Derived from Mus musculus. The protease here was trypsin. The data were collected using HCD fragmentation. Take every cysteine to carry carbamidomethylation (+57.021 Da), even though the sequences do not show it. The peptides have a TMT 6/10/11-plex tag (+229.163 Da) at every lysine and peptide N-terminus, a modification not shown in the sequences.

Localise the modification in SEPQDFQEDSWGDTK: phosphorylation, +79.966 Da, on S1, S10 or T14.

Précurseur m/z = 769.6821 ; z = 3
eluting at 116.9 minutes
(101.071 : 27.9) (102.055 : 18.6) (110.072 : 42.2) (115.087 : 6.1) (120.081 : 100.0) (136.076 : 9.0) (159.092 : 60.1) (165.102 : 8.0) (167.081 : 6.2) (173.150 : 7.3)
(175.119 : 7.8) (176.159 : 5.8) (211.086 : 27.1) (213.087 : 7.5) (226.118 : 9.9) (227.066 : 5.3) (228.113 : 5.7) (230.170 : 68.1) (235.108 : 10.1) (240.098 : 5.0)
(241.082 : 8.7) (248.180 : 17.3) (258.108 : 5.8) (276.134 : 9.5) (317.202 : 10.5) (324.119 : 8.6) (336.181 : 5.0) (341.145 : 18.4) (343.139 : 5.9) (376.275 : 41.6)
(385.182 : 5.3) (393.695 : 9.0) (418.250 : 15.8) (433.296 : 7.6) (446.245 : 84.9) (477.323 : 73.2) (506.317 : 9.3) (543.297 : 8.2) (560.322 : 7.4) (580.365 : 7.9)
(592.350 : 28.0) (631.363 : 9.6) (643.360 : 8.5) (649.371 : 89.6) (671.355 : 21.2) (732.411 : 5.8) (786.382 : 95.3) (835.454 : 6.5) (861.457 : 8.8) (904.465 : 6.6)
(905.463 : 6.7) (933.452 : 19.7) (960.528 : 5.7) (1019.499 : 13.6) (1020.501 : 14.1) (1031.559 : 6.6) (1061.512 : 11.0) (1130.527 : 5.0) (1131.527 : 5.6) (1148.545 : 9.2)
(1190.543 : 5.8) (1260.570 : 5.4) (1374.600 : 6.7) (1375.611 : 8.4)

ion(s): y2 at 477.323, y3 at 592.350 and y4 at 649.371 | fits: S10 | does not fit: T14. b2 at 446.245, b4 at 671.355 and b5 at 786.382 can be explained by S10 but not by S1. The modification is located at S10, i.e. SEPQDFQEDS(+79.97)WGDTK.

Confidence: high, 99%
Fragment matches:
  376.275 y1
  477.323 y2
  592.350 y3
  649.371 y4
  835.454 y5
  317.202 b1
  446.245 b2
  543.297 b3
  671.355 b4
  786.382 b5
  933.452 b6
  1061.512 b7
  1190.543 b8
  631.363 y4-H2O
  904.465 y6-H3PO4
  1019.499 y7-H3PO4
  1148.545 y8-H3PO4
  418.250 a2
  643.360 a4
  226.118 internal-PQ
  240.098 internal-QE-H2O
  258.108 internal-QE
  276.134 internal-FQ
  341.145 internal-PQD
  101.071 imm(Q)
  102.055 imm(E)
  120.081 imm(F)
  159.092 imm(W)
  230.170 intact tag
  905.463 y6-H3PO4 isotope
  1020.501 y7-H3PO4 isotope